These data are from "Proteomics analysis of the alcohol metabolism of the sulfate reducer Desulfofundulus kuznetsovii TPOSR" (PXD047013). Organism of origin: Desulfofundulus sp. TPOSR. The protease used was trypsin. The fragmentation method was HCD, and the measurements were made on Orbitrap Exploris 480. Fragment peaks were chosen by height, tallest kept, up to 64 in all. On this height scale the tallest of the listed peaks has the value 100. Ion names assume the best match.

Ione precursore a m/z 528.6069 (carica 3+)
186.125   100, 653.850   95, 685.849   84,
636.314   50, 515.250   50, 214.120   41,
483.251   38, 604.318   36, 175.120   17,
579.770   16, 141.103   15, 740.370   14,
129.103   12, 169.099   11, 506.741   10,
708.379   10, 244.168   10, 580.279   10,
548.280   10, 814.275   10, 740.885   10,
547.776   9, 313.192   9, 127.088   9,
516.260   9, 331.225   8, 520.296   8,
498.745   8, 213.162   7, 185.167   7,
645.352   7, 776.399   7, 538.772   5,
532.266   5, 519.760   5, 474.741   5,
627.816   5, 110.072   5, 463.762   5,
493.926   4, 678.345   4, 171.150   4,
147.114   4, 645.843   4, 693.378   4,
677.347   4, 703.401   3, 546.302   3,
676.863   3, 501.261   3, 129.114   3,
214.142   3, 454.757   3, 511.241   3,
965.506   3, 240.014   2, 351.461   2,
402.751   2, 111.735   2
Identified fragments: 175.120 -> y1; 331.225 -> y2; 515.250 -> y8²⁺; 579.770 -> y9²⁺; 636.314 -> y10²⁺; 685.849 -> y11²⁺; 214.120 -> b2; 313.192 -> b3; 483.251 -> y8-CH4SO²⁺; 506.741 -> y8-NH3²⁺; 547.776 -> y9-CH4SO²⁺; 604.318 -> y10-CH4SO²⁺; 653.850 -> y11-CH4SO²⁺; 186.125 -> a2; 185.167 -> internal VL-CO; 213.162 -> internal VL; 110.072 -> immonium H; 129.114 -> immonium R; 548.280 -> y9-CH4SO²⁺ 13C
Interpretation: NVVLEPM[Oxidation]TSHERR (firm)
Mods: oxidation on M7 | Molecular formula: C65H110N22O22S | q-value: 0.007 | Observed mass: 1582.799 Da